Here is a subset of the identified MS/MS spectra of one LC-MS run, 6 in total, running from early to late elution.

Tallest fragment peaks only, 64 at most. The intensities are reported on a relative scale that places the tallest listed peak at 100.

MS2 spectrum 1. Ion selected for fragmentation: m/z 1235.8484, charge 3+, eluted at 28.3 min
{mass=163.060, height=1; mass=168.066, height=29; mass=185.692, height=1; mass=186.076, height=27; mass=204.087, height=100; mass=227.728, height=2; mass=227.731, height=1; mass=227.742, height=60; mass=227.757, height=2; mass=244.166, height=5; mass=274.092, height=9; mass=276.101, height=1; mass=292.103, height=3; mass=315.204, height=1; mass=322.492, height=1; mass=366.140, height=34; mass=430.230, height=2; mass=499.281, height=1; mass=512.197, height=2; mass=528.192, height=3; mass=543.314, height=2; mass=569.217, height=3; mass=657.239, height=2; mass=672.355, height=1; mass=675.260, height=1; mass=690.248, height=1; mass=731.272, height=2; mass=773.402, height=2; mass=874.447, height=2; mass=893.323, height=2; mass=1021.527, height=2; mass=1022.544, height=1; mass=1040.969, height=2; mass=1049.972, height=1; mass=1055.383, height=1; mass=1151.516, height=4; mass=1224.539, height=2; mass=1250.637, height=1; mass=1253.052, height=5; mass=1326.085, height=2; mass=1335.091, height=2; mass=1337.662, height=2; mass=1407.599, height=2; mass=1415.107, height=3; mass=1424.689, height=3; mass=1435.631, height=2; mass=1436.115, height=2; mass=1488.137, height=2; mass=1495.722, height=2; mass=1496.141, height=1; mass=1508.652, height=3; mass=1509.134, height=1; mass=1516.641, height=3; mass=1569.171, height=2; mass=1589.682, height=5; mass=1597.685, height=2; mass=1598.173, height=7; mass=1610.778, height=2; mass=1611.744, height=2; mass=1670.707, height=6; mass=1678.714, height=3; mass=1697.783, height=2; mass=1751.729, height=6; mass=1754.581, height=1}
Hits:
1. GTNESDASSTQFTTEIDAPK carrying about 1607 Da of N-glycan of unsettled composition 0.90
Annotated peaks: 168.066 -> ox HexNAc-2H2O, 186.076 -> ox HexNAc-H2O, 204.087 -> ox HexNAc, 244.166 -> y2, 315.204 -> y3, 366.140 -> ox HexHexNAc, 430.230 -> y4, 512.197 -> ox HexHexNAcFuc, 528.192 -> ox Hex2HexNAc, 543.314 -> y5, 657.239 -> b7-H2O, 672.355 -> y6, 675.260 -> b7, 773.402 -> y7, 874.447 -> y8, 1021.527 -> y9, 1049.972 -> Y0^2, 1151.516 -> Y1^2, 1224.539 -> Y1+Fuc^2, 1250.637 -> y11, 1253.052 -> Y2^2, 1326.085 -> Y2+Fuc^2, 1337.662 -> y12, 1415.107 -> Y4^2, 1424.689 -> y13, 1495.722 -> y14, 1496.141 -> Y5^2, 1610.778 -> y15, 1697.783 -> y16

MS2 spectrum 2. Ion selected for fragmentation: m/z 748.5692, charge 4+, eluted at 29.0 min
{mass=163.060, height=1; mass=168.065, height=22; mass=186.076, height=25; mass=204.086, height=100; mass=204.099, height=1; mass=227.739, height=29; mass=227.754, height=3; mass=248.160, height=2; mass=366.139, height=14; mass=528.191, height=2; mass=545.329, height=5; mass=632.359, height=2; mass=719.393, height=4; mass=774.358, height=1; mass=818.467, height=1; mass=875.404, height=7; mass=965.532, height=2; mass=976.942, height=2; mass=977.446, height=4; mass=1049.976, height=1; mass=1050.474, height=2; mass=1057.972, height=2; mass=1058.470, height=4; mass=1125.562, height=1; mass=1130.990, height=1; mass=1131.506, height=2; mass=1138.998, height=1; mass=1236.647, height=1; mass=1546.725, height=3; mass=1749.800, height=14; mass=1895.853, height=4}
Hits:
1. GN[Glycan:HexNAc4Hex3Fuc1]YSC[Carbamidomethyl]FVSSPSITK 0.90
Calculated monoisotopic mass: 2990.2472 Da
Cleavages seen: 7 of 13
Annotated peaks: 168.065 -> ox HexNAc-2H2O, 186.076 -> ox HexNAc-H2O, 204.086 -> ox HexNAc, 248.160 -> y2, 366.139 -> ox HexHexNAc, 528.191 -> ox Hex2HexNAc, 545.329 -> y5, 632.359 -> y6, 719.393 -> y7, 818.467 -> y8, 875.404 -> Y1^2, 965.532 -> y9, 976.942 -> Y2^2, 977.446 -> Y2^2 isotope, 1049.976 -> Y2+Fuc^2, 1050.474 -> Y2+Fuc^2 isotope, 1057.972 -> Y3^2, 1058.470 -> Y3^2 isotope, 1125.562 -> y10, 1138.998 -> Y4^2, 1546.725 -> Y0, 1749.800 -> Y1, 1895.853 -> Y1+Fuc

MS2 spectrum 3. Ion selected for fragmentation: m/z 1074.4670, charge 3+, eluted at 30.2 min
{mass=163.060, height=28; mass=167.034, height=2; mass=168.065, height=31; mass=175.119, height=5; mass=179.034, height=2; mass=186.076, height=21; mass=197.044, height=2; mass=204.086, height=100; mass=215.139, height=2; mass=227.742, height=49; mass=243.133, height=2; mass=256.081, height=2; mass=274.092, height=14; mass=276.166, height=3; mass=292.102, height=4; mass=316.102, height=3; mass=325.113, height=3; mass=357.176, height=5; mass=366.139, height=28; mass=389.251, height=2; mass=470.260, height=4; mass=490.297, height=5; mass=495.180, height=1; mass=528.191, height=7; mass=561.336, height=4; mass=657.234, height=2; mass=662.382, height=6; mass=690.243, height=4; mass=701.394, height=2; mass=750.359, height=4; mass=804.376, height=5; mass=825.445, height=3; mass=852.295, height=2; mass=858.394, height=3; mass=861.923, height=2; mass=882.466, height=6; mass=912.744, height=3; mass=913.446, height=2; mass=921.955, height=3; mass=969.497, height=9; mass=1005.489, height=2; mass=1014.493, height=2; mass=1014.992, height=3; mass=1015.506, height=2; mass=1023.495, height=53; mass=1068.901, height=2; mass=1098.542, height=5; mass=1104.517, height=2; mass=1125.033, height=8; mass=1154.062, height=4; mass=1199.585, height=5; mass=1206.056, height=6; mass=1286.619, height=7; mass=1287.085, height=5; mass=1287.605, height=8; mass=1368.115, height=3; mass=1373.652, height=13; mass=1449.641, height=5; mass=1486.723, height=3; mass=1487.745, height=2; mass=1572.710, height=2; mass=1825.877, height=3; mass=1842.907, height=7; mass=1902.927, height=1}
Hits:
1. LENLSSTESGYTATLTR, glycosylated (about 1378 Da of glycan, composition uncertain) 0.90
Annotated peaks: 168.065 -> ox HexNAc-2H2O, 175.119 -> y1, 186.076 -> ox HexNAc-H2O, 204.086 -> ox HexNAc, 215.139 -> a2, 243.133 -> b2, 276.166 -> y2, 357.176 -> b3, 366.139 -> ox HexHexNAc, 389.251 -> y3, 470.260 -> b4, 490.297 -> y4, 528.191 -> ox Hex2HexNAc, 561.336 -> y5, 662.382 -> y6, 750.359 -> Y2^3, 804.376 -> Y3^3, 825.445 -> y7, 858.394 -> Y4^3, 882.466 -> y8, 921.955 -> Y0^2, 969.497 -> y9, 1023.495 -> Y1^2, 1098.542 -> y10, 1125.033 -> Y2^2, 1199.585 -> y11, 1206.056 -> Y3^2, 1286.619 -> y12, 1287.085 -> Y4^2, 1368.115 -> Y5^2, 1373.652 -> y13, 1486.723 -> y14, 1842.907 -> Y0

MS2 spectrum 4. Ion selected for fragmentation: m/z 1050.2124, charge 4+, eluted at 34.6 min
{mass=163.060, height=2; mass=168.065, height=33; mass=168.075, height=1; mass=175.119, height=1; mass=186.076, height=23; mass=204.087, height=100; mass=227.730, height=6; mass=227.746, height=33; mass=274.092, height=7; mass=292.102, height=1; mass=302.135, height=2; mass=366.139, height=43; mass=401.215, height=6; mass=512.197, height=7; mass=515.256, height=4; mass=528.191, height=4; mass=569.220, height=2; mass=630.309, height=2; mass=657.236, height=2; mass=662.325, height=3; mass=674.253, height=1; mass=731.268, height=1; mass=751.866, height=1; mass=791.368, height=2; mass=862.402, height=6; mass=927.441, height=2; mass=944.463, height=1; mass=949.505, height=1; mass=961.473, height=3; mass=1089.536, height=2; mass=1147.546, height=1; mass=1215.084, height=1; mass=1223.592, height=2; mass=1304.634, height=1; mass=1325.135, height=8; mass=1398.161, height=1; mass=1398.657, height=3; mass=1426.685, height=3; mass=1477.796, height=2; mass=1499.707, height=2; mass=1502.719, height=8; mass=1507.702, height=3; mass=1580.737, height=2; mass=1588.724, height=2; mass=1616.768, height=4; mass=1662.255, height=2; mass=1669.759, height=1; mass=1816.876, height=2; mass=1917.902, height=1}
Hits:
1. SDVLNTSLNPTSQQVAEFNPER plus an N-glycan near 1752 Da; its composition is open 0.90
Annotated peaks: 168.065 -> ox HexNAc-2H2O, 175.119 -> y1, 186.076 -> ox HexNAc-H2O, 204.087 -> ox HexNAc, 274.092 -> ox NeuAc-H2O, 292.102 -> ox NeuAc, 302.135 -> b3, 366.139 -> ox HexHexNAc, 401.215 -> y3, 515.256 -> y4, 528.191 -> ox Hex2HexNAc, 630.309 -> b6, 657.236 -> ox HexHexNAcNeuAc, 662.325 -> y5, 751.866 -> y13^2, 791.368 -> y6, 862.402 -> y7, 927.441 -> b9-NH3, 944.463 -> b9, 961.473 -> y8, 1089.536 -> y9, 1223.592 -> Y0^2, 1304.634 -> y11, 1325.135 -> Y1^2, 1426.685 -> Y2^2, 1502.719 -> y13, 1507.702 -> Y3^2, 1588.724 -> Y4^2, 1616.768 -> y14, 1669.759 -> Y5^2, 1816.876 -> y16

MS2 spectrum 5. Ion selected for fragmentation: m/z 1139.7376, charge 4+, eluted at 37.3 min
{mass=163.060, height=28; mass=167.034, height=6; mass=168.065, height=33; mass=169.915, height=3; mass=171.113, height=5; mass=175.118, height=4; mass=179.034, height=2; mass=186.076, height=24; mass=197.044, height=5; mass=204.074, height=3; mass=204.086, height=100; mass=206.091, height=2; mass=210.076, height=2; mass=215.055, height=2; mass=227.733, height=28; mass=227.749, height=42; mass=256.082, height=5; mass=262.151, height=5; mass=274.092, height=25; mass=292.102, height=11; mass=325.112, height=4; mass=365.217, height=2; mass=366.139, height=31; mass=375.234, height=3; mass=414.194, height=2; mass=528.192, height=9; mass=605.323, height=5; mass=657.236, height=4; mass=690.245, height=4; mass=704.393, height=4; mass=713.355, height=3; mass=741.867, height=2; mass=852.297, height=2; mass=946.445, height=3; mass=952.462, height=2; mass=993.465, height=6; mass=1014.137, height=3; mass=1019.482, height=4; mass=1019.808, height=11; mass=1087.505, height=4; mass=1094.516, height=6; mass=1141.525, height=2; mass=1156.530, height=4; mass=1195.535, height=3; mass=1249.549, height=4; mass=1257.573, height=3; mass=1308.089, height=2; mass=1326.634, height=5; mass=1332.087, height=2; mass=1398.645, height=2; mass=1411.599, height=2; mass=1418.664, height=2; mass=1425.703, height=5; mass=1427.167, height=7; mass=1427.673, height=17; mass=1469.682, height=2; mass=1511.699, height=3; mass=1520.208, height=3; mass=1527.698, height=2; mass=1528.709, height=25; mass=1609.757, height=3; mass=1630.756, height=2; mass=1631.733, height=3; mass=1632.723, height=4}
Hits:
1. GIASLTMDTHEAVVGNYTC[Carbamidomethyl]EVTELSR plus an N-glycan near 1703 Da; its composition is open 0.90
Annotated peaks: 168.065 -> ox HexNAc-2H2O, 171.113 -> b2, 175.118 -> y1, 186.076 -> ox HexNAc-H2O, 204.086 -> ox HexNAc, 262.151 -> y2, 366.139 -> ox HexHexNAc, 375.234 -> y3, 528.192 -> ox Hex2HexNAc, 605.323 -> y5, 704.393 -> y6, 713.355 -> b14^2, 741.867 -> b15^2, 993.465 -> y8, 1019.482 -> Y1^3, 1019.808 -> Y1^3 isotope, 1094.516 -> y9, 1156.530 -> b11, 1257.573 -> y10, 1326.634 -> b13, 1425.703 -> b14, 1427.167 -> Y0^2, 1427.673 -> Y0^2 isotope, 1527.698 -> y13, 1528.709 -> Y1^2, 1609.757 -> y14-NH3

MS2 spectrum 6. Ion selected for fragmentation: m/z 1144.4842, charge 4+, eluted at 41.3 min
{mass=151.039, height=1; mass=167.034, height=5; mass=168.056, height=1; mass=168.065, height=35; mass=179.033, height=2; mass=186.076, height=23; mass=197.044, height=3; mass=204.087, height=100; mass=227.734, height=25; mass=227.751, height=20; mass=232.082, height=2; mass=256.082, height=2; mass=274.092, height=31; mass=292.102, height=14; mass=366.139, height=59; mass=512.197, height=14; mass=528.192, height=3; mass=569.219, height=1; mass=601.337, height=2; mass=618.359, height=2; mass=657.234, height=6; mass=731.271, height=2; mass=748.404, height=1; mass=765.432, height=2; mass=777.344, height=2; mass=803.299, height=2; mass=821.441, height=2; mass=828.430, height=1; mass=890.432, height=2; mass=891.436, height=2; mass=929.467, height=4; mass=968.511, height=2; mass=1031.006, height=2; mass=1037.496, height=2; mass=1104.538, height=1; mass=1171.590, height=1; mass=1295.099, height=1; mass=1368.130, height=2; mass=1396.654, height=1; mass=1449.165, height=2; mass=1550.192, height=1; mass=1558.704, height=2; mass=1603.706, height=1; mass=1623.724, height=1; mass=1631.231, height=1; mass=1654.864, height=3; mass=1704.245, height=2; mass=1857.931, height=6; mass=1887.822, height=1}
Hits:
1. M[Oxidation]TQESALIFPFLN[Glycan:HexNAc6Hex6Fuc1NeuAc2]K isolated at M+1 0.90
Calculated monoisotopic mass: 4572.8856 Da
Cleavages seen: 3 of 13
Annotated peaks: 168.065 -> ox HexNAc-2H2O, 186.076 -> ox HexNAc-H2O, 204.087 -> ox HexNAc, 274.092 -> ox NeuAc-H2O, 292.102 -> ox NeuAc, 366.139 -> ox HexHexNAc, 512.197 -> ox HexHexNAcFuc, 528.192 -> ox Hex2HexNAc, 601.337 -> y5-NH3, 618.359 -> y5, 657.234 -> ox HexHexNAcNeuAc, 748.404 -> y6-NH3, 765.432 -> y6, 777.344 -> b7, 890.432 -> b8, 891.436 -> b8 isotope, 929.467 -> Y1^2, 1031.006 -> Y2^2, 1037.496 -> b9, 1654.864 -> Y0, 1857.931 -> Y1

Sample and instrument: Proteins were subjected to digestion with trypsin. MS2 fragmentation method: HCD.